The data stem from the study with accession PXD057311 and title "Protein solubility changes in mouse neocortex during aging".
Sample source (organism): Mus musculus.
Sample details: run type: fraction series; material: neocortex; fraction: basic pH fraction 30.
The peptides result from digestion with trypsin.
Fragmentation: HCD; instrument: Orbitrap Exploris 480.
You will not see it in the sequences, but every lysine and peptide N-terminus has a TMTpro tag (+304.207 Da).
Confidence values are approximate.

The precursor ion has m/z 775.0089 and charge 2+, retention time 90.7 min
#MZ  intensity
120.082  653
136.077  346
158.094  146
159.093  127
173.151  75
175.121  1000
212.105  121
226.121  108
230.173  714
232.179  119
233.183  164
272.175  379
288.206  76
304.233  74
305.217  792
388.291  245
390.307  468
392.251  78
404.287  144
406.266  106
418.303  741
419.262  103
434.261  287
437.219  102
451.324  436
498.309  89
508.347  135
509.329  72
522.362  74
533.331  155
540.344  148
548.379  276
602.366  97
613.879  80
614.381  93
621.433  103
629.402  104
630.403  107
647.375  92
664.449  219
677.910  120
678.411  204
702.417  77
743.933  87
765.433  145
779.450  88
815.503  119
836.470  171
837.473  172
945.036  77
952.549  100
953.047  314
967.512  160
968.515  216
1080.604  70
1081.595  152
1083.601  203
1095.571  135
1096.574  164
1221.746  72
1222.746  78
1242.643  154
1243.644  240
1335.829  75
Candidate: NSPVLLLGK
Estimated confidence: probable
Other candidates: none close
PTMs: only the fixed ones
Calculated monoisotopic mass: 1547.9896 Da
Cleavages seen: 7 of 8
Taxon: Mus musculus
Precursor neutral mass: 1548.003 Da
Peak assignments: 305.217 (intact tag), 419.262 (b1+), 451.324 (y1+), 508.347 (y2+), 522.362 (y7++), 621.433 (y3+), 702.417 (b4+), 815.503 (b5+)